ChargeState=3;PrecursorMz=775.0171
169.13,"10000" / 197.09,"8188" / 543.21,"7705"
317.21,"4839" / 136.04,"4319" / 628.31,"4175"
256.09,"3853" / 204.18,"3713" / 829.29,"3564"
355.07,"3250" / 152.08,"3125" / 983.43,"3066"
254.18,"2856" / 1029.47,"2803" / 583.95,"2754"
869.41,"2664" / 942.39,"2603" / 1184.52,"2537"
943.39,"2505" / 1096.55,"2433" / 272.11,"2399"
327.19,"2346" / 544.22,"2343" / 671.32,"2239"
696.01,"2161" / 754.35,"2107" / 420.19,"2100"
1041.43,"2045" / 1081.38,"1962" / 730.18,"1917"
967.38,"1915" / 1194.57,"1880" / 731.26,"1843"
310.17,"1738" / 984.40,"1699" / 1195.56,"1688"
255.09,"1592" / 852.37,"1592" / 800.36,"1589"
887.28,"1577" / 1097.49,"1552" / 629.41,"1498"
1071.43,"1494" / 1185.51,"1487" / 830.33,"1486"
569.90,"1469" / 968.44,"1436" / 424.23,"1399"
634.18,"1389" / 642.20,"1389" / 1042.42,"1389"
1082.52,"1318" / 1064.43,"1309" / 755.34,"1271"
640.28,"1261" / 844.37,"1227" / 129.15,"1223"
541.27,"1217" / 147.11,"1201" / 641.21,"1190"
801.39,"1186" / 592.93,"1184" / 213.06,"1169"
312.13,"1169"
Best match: RPPS(+79.97)PDVIVLSDS(+79.97)EQPSSPR (0.95)
Modified residues: phosphorylation on S4 and phosphorylation on S13
Elemental formula: C92H153N27O39P2
Calculated mass: 2322.0294 Da
Mass error: +0.0 ppm
Intensity explained: 34%
Cleavages seen: 9 of 19
Taxon: Mus musculus
Measured neutral mass: 2322.029 Da
Stretches of unproven order: R1-D6, L10-D12, P16-S18, P19-R20
Peak labels: {"129.15": "a1", "254.18": "b2 or y2-H2O", "272.11": "y2", "420.19": "b4-H3PO4", "543.21": "y5", "544.22": "y5 13C", "592.93": "y11-H3PO4++", "642.20": "y11++ or y12-H3PO4++", "671.32": "y6", "730.18": "b6", "800.36": "y7", "829.29": "b7", "830.33": "b7 13C", "844.37": "b8-H3PO4", "869.41": "y8-H3PO4", "942.39": "b8", "967.38": "y8", "968.44": "y8 13C", "1041.43": "b9", "1042.42": "b9 13C", "1071.43": "y10-H3PO4", "1184.52": "y11-H3PO4", "1185.51": "y11-H3PO4 13C"}

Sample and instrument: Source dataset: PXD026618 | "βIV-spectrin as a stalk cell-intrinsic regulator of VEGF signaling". Organism of origin: Mus musculus. The sample: material: endothelial cells; extract: phosphopeptide enrichment, TiO2. Note that the instrument was Orbitrap Fusion Lumos. Fragment masses are of low resolution, good to about 0.5 m/z.